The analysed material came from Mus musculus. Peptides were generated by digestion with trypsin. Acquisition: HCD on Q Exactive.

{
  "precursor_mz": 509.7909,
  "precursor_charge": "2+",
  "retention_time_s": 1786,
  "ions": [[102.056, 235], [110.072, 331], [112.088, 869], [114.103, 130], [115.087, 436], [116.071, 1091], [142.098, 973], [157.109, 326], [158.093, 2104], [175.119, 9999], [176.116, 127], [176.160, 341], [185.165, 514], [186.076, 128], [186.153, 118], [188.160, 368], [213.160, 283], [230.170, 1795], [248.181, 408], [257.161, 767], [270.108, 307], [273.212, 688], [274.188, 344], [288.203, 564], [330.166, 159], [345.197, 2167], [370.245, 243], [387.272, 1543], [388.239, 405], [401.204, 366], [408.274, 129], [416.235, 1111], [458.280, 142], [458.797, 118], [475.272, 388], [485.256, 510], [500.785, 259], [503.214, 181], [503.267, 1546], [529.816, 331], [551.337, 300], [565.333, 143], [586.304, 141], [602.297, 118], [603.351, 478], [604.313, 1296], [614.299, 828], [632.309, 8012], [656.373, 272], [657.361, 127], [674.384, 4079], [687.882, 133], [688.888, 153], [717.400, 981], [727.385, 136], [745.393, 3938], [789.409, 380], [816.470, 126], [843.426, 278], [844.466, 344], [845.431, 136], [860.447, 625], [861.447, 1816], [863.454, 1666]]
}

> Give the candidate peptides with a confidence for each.
[TMT6plex]-DASELVR, probability 0.99

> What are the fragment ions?
175.119: y1 | 274.188: y2 | 387.272: y3 | 603.351: y5 | 674.384: y6 | 345.197: b1 | 416.235: b2 | 503.267: b3 | 632.309: b4 | 745.393: b5 | 844.466: b6 | 157.109: y1-H2O | 158.093: y1-NH3 | 257.161: y2-NH3 | 370.245: y3-NH3 | 656.373: y6-H2O | 657.361: y6-NH3 | 485.256: b3-H2O | 614.299: b4-H2O | 727.385: b5-H2O | 388.239: a2 | 475.272: a3 | 604.313: a4 | 717.400: a5 | 816.470: a6 | 500.785: prec-H2O 2+ | 185.165: LV-CO internal | 213.160: LV internal | 330.166: SEL internal | 401.204: ASEL internal | 102.056: Imm-E | 112.088: Imm-R-NH3 | 230.170: tag ion

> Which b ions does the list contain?
b1, b2, b3, b4, b5 and b6.

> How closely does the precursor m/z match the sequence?
The mass error is +1.5 ppm, as the calculated m/z is 509.7902.

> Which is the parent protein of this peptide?
NAD(P)H oxidoreductase RTN4IP1, mitochondrial (Rtn4ip1, Q924D0), residues 239 to 245.